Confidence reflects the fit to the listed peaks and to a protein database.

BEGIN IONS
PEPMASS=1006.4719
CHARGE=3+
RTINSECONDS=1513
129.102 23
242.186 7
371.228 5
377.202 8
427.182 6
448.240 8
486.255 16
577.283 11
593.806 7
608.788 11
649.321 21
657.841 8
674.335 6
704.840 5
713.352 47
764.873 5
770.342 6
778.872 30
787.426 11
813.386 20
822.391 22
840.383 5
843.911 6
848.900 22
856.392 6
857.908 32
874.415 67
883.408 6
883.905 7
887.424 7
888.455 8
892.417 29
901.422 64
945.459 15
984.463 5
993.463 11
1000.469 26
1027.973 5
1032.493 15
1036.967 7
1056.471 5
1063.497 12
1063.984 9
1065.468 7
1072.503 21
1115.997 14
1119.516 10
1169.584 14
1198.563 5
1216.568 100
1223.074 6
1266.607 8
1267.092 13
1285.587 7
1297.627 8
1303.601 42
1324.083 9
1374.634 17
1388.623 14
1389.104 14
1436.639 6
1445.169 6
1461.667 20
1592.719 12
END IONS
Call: KLEDSTITGSHQQMSASPSSAPAEEATEK
Confidence: very strong, 99%
PTMs: none
Calculated monoisotopic mass: 3016.3931 Da
Error: +0.2 ppm
Backbone bonds with an ion: 22 of 28
Observed mass: 3016.394 Da
Peak identities:
| m/z | ion |
|---|---|
| 377.202 | y3 |
| 448.240 | y4 |
| 577.283 | y5 |
| 874.415 | y8 |
| 945.459 | y9 |
| 1032.493 | y10 |
| 1119.516 | y11 |
| 1216.568 | y12 |
| 608.788 | y12++ |
| 1303.601 | y13 |
| 1374.634 | y14 |
| 1461.667 | y15 |
| 1592.719 | y16 |
| 1065.468 | y21++ |
| 1115.997 | y22++ |
| 1223.074 | y24++ |
| 1324.083 | y26++ |
| 1388.623 | y27++ |
| 1445.169 | y28++ |
| 242.186 | b2 |
| 371.228 | b3 |
| 486.255 | b4 |
| 674.335 | b6 |
| 787.426 | b7 |
| 888.455 | b8 |
| 1169.584 | b11 |
| 1297.627 | b12 |
| 649.321 | b12++ |
| 713.352 | b13++ |
| 778.872 | b14++ |
| 822.391 | b15++ |
| 857.908 | b16++ |
| 901.422 | b17++ |
| 993.463 | b19++ |
| 1036.967 | b20++ |
| 1072.503 | b21++ |
| 1285.587 | b25++ |
| 129.102 | y1-H2O |
| 856.392 | y8-H2O |
| 1198.563 | y12-H2O |
| 1056.471 | y21-H2O++ |
| 1436.639 | y28-NH3++ |
| 704.840 | b13-NH3++ |
| 813.386 | b15-H2O++ |
| 848.900 | b16-H2O++ |
| 892.417 | b17-H2O++ |
| 984.463 | b19-H2O++ |
| 1027.973 | b20-H2O++ |
| 1063.497 | b21-H2O++ |
| 1063.984 | b21-NH3++ |
| 1000.469 | precursor-H2O+++ |
| 427.182 | internal PAEE |

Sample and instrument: Recorded for this sample: run type: standard. The fragments were produced by HCD. No biological sample was used; the peptides were synthesised.